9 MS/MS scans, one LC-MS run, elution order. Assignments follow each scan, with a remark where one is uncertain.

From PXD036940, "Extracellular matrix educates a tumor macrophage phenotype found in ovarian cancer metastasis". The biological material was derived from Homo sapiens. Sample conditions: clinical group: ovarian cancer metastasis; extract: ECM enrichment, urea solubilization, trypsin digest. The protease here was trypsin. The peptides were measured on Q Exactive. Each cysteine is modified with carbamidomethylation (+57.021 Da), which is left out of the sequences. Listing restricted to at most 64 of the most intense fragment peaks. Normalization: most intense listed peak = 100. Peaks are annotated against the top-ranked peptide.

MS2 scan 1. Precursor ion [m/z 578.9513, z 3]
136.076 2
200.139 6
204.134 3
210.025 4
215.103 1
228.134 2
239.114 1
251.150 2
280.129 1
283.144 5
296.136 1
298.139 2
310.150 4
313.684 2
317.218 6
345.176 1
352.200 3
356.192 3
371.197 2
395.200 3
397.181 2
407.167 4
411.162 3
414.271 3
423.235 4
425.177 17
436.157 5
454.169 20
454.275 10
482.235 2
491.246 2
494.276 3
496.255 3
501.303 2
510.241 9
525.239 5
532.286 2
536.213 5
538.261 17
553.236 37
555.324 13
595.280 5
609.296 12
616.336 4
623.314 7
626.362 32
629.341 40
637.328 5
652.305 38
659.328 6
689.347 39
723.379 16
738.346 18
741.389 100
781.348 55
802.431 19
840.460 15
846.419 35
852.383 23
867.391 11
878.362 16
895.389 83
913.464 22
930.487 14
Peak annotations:
y2: 204.13
y3: 317.22
y4: 454.28
y5: 555.32
y6: 626.36
y6²⁺: 313.68
y7: 741.39
y7²⁺: 371.20
y8: 840.46
b4: 454.17
b5: 553.24
b6: 652.31
b7: 781.35
b8: 895.39
y7-H2O: 723.38
b4-H2O: 436.16
b8-NH3: 878.36
a5: 525.24
a8: 867.39
int. VD: 215.10
int. TH: 239.11
int. HI: 251.15
int. GTH: 296.14
int. ATH: 310.15
int. THI: 352.20
int. ATHI: 423.24
int. DATH: 425.18
Assignment: [Carbamyl]-DGTHVVENVDATHIGK
Certainty: moderate, 80%
Alternative assignments: none of these (very low, 20%)

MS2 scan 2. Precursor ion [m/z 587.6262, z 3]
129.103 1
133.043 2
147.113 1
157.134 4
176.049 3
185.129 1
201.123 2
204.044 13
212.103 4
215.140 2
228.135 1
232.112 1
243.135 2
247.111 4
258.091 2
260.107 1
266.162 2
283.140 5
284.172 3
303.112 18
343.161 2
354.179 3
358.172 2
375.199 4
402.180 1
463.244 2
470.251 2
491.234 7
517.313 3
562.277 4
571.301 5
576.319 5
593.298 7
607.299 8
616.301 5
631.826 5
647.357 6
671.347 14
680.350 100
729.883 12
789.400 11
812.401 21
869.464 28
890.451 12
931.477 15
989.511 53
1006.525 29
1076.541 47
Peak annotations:
y1: 147.11
y2: 284.17
y3: 470.25
y4: 571.30
y7: 869.46
y8: 1006.53
y11²⁺: 631.83
y12²⁺: 680.35
y13²⁺: 729.88
b1: 204.04
b2: 303.11
b3: 402.18
y1-H2O: 129.10
y2-H2O: 266.16
y12-H2O²⁺: 671.35
a1: 176.05
int. VT: 201.12
int. QV: 228.14
int. PGQ: 283.14
int. PGQA: 354.18
int. PGQAH: 491.23
int. PGQAHA: 562.28
Imm-C(cam): 133.04
Assignment: [Carbamyl]-CVVPGQAHAQVTWHK
Certainty: high, 90%
Alternative assignments: none close

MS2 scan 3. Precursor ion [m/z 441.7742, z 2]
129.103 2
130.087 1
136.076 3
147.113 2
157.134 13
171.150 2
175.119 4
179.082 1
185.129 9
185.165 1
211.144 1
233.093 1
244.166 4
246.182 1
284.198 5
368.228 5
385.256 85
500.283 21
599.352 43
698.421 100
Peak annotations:
y1: 175.12
y3: 385.26
y4: 500.28
y5: 599.35
y6: 698.42
b2: 185.13
b3: 284.20
y3-NH3: 368.23
a2: 157.13
int. PL: 211.14
Assignment: AIVVDPLR
Certainty: very high, 99%
Alternative assignments: none close

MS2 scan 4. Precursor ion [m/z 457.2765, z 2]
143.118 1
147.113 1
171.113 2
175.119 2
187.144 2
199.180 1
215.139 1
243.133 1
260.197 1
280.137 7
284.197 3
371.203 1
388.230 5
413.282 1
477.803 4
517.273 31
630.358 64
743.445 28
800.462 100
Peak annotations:
y1: 175.12
y3: 388.23
y4: 517.27
y5: 630.36
y6: 743.45
y7: 800.46
b2: 171.11
b3: 284.20
y3-NH3: 371.20
a2: 143.12
int. LE-CO: 215.14
int. LE: 243.13
Assignment: LGLLENVR
Certainty: very high, 99%
Alternative assignments: none close

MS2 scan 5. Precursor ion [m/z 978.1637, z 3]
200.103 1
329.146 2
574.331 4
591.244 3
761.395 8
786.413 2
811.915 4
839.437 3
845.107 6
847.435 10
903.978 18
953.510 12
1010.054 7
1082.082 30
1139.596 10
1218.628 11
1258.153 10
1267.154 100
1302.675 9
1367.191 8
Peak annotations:
y5: 574.33
y7: 786.41
y15²⁺: 761.40
y16²⁺: 811.92
y17²⁺: 847.44
y18²⁺: 903.98
y19²⁺: 953.51
y20²⁺: 1010.05
y22²⁺: 1082.08
y23²⁺: 1139.60
y25²⁺: 1218.63
y26²⁺: 1267.15
y27²⁺: 1302.68
y28²⁺: 1367.19
b2: 200.10
b3: 329.15
y26-H2O²⁺: 1258.15
Assignment: AQEAPGTN[Deamidated]GSLVLATPGAGARPEPDSLQAR
Certainty: high, 90%
Alternative assignments: none close

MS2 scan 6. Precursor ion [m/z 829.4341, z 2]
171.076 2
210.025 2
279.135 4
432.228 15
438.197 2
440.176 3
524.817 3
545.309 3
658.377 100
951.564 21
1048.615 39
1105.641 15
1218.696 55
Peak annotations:
y4: 432.23
y5: 545.31
y9: 951.56
y10: 1048.62
y10²⁺: 524.82
y11: 1105.64
y12: 1218.70
y13²⁺: 658.38
b5: 440.18
int. P[Oxidation]G: 171.08
int. P[Oxidation]GPP[Oxidation]G: 438.20
Assignment: GDP[Oxidation]GPP[Oxidation]GPPPVILPGMK
Certainty: low, 40%
Alternative assignments: none of these (low, 60%)

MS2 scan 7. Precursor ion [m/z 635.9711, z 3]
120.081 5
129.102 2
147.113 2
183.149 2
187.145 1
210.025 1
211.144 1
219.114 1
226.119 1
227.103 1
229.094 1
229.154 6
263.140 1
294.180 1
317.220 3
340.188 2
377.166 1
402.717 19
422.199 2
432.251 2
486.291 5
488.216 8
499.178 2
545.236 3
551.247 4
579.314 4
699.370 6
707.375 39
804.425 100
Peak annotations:
y1: 147.11
y3: 317.22
y4: 432.25
y5: 579.31
y7: 707.38
y8: 804.43
y8²⁺: 402.72
b3: 229.09
y1-H2O: 129.10
b5-NH3: 422.20
b6-NH3: 551.25
int. PL-CO: 183.15
int. PL: 211.14
int. AF: 219.11
int. PGA: 226.12
int. EP: 227.10
int. PLE: 340.19
int. PGAFD: 488.22
int. PGAFDG: 545.24
Imm-F: 120.08
Assignment: GGNPLENSGFEPGAFDGLK
Certainty: high, 90%
Alternative assignments: none close

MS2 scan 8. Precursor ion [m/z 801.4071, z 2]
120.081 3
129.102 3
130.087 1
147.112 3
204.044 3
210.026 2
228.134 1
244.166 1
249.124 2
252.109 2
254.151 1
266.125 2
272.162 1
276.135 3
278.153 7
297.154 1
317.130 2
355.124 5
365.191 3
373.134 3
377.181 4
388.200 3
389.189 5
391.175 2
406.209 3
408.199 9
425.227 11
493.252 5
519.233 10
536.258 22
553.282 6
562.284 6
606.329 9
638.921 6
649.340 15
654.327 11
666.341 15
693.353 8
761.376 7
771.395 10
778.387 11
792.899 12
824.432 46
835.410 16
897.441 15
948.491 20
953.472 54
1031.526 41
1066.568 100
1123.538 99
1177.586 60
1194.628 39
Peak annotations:
y1: 147.11
y2: 278.15
y3: 406.21
y4: 553.28
y5: 654.33
y7: 824.43
y8: 953.47
y9: 1066.57
y10: 1194.63
y11²⁺: 666.34
b3: 408.20
b4: 536.26
b5: 649.34
b6: 778.39
b7: 835.41
b8: 948.49
y1-NH3: 130.09
y3-H2O: 388.20
y3-NH3: 389.19
y10-NH3: 1177.59
b3-NH3: 391.18
b4-NH3: 519.23
b9-H2O: 1031.53
a1: 129.10
precursor-NH3²⁺: 792.90
int. TF: 249.12
int. NH: 252.11
int. GLT-H2O: 254.15
int. HQ: 266.13
int. GLT: 272.16
int. FQ: 276.14
int. TFQ: 377.18
int. NHQL: 493.25
Imm-F: 120.08
Assignment: [Carbamyl]-LNHQLEGLTFQMK
Certainty: moderate, 75%
Alternative assignments: none of these (very low, 25%)

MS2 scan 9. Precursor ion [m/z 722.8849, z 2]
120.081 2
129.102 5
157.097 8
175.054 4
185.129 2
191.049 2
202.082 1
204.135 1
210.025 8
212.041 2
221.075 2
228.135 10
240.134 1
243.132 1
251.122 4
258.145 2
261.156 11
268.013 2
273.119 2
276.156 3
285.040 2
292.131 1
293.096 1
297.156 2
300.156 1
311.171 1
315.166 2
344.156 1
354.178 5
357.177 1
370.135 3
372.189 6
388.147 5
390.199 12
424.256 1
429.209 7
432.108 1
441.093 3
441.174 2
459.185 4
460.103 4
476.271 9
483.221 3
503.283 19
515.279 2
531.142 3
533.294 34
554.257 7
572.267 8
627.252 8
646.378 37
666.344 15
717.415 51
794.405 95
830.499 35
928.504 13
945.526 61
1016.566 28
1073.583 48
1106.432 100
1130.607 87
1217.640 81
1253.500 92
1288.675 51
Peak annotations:
y2: 276.16
y4: 476.27
y5: 533.29
y6: 646.38
y7: 717.42
y8: 830.50
y9: 945.53
y10: 1016.57
y11: 1073.58
y12: 1130.61
y13: 1217.64
y14: 1288.68
b1: 157.10
b2: 228.14
b3: 315.17
b4: 372.19
b5: 429.21
y2-H2O: 258.15
y5-H2O: 515.28
y9-NH3: 928.50
b3-H2O: 297.16
b4-H2O: 354.18
a1: 129.10
int. LA: 185.13
int. SGG: 202.08
int. IE: 243.13
int. ASGG: 273.12
int. ADL: 300.16
int. GADL: 357.18
Assignment: [Carbamyl]-LASGGADLALGSIEK
Certainty: moderate, 80%
Alternative assignments: none of these (very low, 20%)